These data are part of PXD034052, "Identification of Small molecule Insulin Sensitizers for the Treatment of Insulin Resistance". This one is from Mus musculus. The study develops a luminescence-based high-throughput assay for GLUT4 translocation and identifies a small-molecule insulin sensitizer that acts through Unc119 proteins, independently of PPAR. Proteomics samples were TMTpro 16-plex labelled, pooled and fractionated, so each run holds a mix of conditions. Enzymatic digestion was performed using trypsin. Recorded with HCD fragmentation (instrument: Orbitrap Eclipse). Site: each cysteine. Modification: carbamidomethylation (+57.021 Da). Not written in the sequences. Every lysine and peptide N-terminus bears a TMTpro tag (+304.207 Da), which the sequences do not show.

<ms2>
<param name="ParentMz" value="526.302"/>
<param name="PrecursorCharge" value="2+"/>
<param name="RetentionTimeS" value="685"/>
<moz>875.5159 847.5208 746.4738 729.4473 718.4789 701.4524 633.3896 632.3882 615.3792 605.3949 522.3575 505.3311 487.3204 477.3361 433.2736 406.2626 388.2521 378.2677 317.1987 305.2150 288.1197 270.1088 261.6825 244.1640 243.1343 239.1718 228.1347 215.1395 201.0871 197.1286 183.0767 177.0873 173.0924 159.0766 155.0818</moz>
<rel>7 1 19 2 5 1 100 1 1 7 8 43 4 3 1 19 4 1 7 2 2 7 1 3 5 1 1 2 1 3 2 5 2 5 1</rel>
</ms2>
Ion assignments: 177.0873 [y2 +AS], 406.2626 [b1 +T], 505.3311 [b2 +V], 633.3896 [b3 +Q], 746.4738 [b4 +I], 875.5159 [b5 +E], 159.0766 [y2-H2O], 288.1197 [y3-H2O], 487.3204 [b2-H2O], 615.3792 [b3-H2O], 729.4473 [b4-NH3], 378.2677 [a1], 477.3361 [a2], 605.3949 [a3], 718.4789 [a4], 847.5208 [a5], 173.0924 [internal EA-CO], 183.0767 [internal EA-H2O], 201.0871 [internal EA], 215.1395 [internal IE-CO], 228.1347 [internal VQ], 243.1343 [internal IE], 305.2150 [tag ion]
Ranked matches:
1. TVQIEAS [0.95]
Formula: C39[13C]7H79N9[15N]2O16
Calculated monoisotopic mass: 1050.5882 Da
Bonds covered: 5 of 6
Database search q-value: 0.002
Taxon: Mus musculus